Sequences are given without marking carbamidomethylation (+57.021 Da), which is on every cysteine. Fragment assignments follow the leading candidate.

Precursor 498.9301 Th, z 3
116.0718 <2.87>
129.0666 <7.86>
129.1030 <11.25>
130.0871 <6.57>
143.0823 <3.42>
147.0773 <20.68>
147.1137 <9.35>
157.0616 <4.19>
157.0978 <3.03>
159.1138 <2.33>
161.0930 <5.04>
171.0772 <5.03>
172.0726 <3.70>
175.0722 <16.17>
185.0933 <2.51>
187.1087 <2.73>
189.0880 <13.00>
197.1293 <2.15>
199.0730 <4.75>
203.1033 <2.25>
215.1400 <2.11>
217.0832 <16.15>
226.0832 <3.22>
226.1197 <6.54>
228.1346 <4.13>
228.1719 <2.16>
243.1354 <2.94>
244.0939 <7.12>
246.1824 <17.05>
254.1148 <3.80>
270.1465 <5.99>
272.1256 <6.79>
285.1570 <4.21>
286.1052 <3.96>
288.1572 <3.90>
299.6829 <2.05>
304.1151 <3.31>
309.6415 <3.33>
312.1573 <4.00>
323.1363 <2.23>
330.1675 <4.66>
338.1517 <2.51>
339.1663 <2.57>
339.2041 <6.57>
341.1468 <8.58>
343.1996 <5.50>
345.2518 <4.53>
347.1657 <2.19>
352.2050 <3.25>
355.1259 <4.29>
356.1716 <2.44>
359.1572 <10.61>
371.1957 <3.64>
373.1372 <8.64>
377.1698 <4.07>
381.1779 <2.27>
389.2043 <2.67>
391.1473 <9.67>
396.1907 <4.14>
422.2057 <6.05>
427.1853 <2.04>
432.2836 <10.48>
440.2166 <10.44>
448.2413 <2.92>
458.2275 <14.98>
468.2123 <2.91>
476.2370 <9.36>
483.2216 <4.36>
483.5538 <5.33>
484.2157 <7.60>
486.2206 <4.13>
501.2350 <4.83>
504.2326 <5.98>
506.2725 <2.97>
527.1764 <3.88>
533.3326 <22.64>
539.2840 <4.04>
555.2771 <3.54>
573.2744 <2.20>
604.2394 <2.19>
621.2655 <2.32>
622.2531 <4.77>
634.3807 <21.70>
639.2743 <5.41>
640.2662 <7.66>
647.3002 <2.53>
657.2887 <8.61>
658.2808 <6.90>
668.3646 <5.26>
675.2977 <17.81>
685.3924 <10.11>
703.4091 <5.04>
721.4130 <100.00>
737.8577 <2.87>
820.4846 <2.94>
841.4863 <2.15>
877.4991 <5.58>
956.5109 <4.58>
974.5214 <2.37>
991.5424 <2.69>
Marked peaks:
* 129.10 = y1-H2O
* 130.09 = y1-NH3
* 147.08 = a2
* 147.11 = y1
* 157.06 = b2-H2O
* 157.10 = int. GV
* 159.11 = int. VS-CO
* 161.09 = int. ST-CO
* 171.08 = int. ST-H2O
* 172.07 = int. NG
* 175.07 = b2
* 185.09 = int. TT-H2O
* 187.11 = int. VS
* 189.09 = int. ST
* 199.07 = int. SE-H2O
* 203.10 = int. TT
* 215.14 = int. EL-CO
* 217.08 = int. SE
* 228.13 = int. LN
* 228.17 = y2-H2O
* 243.14 = int. EL
* 244.09 = b3-H2O
* 246.18 = y2
* 270.15 = int. VST-H2O
* 285.16 = int. LNG
* 286.11 = int. SSE-H2O
* 288.16 = int. VST
* 304.12 = int. SSE
* 312.16 = int. SEL-H2O
* 330.17 = int. SEL
* 345.25 = y3
* 352.21 = y7-H2O^2
* 373.14 = b4-H2O
* 377.17 = int. STTS
* 389.20 = int. VSTT
* 391.15 = b4
* 432.28 = y4
* 476.24 = a5
* 486.22 = b5-H2O
* 504.23 = b5
* 533.33 = y5
* 634.38 = y6
* 647.30 = a7
* 657.29 = b7-H2O
* 675.30 = b7
* 703.41 = y7-H2O
* 721.41 = y7
* 820.48 = y8
* 877.50 = y9
* 974.52 = y10-NH3
* 991.54 = y10
ID: SSSELNGVSTTSVVK [0.99]
Molecular formula: C61H107N17O26 | Backbone bonds with an ion: 12 of 14 | Taxon: Homo sapiens | Measured neutral mass: 1493.768 Da | Order not shown by the fragments: S3-E4

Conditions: Biological source: Homo sapiens. Enzyme used for proteolysis: trypsin. Fragmented using HCD.